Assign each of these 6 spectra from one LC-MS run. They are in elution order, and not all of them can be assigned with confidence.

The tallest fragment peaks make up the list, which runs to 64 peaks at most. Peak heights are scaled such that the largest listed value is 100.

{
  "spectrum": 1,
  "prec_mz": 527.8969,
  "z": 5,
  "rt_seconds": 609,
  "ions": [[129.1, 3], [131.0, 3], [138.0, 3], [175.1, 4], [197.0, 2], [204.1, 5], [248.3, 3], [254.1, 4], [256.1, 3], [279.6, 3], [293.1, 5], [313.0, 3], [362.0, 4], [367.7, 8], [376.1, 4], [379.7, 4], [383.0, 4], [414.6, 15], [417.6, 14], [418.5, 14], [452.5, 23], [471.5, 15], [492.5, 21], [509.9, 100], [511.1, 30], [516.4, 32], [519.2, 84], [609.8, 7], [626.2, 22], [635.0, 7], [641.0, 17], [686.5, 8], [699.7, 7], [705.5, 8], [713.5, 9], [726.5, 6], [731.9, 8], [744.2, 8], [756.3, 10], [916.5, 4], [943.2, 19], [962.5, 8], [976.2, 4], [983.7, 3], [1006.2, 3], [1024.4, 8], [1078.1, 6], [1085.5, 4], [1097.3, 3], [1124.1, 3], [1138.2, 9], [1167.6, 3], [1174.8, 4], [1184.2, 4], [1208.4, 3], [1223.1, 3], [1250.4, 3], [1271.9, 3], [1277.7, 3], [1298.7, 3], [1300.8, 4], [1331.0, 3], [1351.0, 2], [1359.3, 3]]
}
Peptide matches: not identified

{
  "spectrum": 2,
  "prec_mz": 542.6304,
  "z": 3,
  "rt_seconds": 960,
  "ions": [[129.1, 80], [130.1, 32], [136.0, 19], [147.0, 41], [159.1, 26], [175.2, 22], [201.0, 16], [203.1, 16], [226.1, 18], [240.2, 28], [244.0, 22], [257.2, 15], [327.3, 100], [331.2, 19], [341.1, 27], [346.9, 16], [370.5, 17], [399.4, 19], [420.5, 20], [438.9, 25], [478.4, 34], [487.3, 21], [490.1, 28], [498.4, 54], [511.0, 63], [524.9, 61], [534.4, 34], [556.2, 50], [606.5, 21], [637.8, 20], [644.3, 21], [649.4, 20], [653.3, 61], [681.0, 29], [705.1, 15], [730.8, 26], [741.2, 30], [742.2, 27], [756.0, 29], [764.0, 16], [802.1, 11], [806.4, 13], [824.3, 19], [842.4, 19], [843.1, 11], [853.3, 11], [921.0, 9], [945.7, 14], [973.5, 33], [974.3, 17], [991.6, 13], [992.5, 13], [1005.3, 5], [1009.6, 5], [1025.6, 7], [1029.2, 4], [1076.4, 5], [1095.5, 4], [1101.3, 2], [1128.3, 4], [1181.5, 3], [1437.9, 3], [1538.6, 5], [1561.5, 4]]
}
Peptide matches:
1) RIVEQDTMPPKGVR, probability 90%
Formula: C69H120N22O21S
Peak assignments: [(129.1, "a1"), (136.0, "b2++"), (175.2, "y1"), (257.2, "y2-NH3"), (327.3, "y6++"), (331.2, "y3"), (341.1, "a3"), (478.4, "b8-H2O++"), (487.3, "b8++"), (498.4, "b4"), (556.2, "y5"), (653.3, "y6"), (741.2, "b6"), (824.3, "b7-H2O"), (842.4, "b7"), (973.5, "b8"), (974.3, "b8 isotope"), (1128.3, "y10")]

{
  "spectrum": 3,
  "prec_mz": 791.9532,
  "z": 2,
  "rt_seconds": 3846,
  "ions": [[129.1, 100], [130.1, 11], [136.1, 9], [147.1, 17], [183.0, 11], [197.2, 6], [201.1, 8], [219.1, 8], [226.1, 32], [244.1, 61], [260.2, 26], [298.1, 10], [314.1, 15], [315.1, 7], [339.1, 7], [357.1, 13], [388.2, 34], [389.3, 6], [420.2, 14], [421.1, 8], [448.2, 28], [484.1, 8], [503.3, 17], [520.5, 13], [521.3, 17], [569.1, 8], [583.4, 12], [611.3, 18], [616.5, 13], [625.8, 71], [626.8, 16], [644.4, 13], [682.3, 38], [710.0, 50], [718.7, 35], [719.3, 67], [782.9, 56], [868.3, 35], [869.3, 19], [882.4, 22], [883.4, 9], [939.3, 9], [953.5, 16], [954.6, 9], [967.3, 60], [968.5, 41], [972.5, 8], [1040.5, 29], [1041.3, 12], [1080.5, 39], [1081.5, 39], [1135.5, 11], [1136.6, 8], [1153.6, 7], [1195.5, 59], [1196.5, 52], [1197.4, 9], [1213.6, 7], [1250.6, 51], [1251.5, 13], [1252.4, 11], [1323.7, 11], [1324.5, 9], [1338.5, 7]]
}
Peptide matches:
1) SSFKFAWILDKLK, probability 25%
Peak assignments: [(129.1, "y1-H2O"), (147.1, "y1"), (260.2, "y2"), (388.2, "y3"), (389.3, "y3 isotope"), (484.1, "b8++"), (503.3, "y4"), (569.1, "a5"), (616.5, "y5"), (782.9, "parent-H2O++"), (967.3, "b8"), (968.5, "b8 isotope"), (1080.5, "b9"), (1195.5, "b10"), (1196.5, "b10 isotope"), (1323.7, "b11")]

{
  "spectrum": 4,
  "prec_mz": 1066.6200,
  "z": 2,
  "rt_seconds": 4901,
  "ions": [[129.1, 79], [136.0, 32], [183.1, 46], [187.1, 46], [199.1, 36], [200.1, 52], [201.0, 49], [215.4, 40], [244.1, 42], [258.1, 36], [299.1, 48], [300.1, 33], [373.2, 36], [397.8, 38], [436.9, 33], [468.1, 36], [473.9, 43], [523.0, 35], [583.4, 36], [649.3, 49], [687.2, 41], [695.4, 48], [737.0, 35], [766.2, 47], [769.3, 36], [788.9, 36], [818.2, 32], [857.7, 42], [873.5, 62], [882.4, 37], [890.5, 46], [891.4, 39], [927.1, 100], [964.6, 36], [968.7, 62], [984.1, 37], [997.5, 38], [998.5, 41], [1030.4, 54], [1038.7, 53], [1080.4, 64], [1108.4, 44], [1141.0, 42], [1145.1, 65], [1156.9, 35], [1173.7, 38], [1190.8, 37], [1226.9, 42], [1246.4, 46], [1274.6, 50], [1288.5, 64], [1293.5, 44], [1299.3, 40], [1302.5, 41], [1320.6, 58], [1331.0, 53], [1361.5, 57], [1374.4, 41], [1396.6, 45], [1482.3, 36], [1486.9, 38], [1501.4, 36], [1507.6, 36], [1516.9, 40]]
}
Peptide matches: not identified

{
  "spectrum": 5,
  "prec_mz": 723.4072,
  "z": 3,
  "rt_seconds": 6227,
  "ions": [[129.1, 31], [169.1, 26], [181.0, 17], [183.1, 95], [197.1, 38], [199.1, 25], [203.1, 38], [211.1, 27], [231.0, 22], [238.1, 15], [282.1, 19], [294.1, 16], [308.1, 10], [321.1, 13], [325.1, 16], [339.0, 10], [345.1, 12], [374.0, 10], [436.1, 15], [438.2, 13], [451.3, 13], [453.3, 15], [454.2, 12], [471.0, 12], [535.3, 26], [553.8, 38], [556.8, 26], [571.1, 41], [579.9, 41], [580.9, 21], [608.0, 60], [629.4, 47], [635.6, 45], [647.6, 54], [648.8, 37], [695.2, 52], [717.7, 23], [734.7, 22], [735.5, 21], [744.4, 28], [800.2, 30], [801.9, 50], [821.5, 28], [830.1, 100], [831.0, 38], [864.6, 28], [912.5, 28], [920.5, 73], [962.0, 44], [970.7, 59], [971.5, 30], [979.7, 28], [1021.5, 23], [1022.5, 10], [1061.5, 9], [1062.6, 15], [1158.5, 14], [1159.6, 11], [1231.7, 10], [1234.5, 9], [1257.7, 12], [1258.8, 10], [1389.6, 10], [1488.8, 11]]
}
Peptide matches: none found

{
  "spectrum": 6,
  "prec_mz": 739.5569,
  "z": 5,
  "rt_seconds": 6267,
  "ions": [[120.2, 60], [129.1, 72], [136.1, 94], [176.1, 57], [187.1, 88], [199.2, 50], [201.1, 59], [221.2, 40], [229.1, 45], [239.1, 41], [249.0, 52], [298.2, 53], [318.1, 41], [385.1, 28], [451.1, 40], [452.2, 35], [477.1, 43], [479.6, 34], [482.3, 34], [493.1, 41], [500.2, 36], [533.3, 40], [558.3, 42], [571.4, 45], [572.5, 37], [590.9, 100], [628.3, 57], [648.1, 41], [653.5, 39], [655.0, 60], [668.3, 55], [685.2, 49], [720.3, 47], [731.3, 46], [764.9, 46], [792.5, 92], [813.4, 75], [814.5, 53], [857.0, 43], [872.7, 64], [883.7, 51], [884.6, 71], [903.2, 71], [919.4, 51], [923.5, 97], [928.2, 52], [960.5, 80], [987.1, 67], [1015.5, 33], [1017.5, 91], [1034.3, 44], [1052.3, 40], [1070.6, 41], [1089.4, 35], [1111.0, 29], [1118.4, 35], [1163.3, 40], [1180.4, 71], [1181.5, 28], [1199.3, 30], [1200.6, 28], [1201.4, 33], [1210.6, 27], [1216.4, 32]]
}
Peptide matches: unidentified

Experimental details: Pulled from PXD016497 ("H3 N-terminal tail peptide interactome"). The sample derives from Xenopus laevis. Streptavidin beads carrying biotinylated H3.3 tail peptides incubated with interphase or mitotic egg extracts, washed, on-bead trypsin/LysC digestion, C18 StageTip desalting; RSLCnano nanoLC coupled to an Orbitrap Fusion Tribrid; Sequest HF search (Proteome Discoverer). The sample: material: egg extract; extract: biotinylated H3.3 N-terminal tail peptide pull-down, streptavidin beads. The protease used was trypsin. These are HCD spectra. MS2 resolution: low (0.5 m/z tolerance).